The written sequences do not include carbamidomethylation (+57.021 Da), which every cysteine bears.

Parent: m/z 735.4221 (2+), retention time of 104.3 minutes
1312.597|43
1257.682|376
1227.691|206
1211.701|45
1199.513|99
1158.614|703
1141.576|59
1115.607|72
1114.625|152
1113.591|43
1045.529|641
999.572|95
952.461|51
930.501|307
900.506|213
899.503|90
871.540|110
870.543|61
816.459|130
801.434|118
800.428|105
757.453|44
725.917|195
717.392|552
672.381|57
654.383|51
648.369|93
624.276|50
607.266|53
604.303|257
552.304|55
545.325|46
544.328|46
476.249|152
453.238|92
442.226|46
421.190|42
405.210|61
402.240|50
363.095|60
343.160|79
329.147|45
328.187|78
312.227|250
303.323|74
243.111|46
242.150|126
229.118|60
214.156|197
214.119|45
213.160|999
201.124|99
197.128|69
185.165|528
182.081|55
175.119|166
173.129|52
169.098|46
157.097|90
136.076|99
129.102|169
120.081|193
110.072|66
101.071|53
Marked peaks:
ion	m/z
y1 +R	175.119
y3 +TE	405.210
y4 +A	476.249
y5 +Q	604.303
y6 +I	717.392
y7 +V	816.459
y8 +N	930.501
y9 +D	1045.529
y10 +L	1158.614
y11 +V	1257.682
b2 +VL	213.160
b3 +V	312.227
b6 +LDN	654.383
y10-17	1141.576
a2	185.165
int. LD-28	201.124
int. NV	214.119
int. IQ-28	214.156
int. LD	229.118
int. IQ	242.150
int. VLD	328.187
int. DNV	329.147
int. LDN	343.160
imm Q	101.071
Possible peptides: {"VLVLDNVIQATER": 0.99}
Error: +3.2 ppm; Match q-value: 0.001; Specificity: one end was not made by the enzyme

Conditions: The protease here was trypsin. Precursors were fragmented using HCD.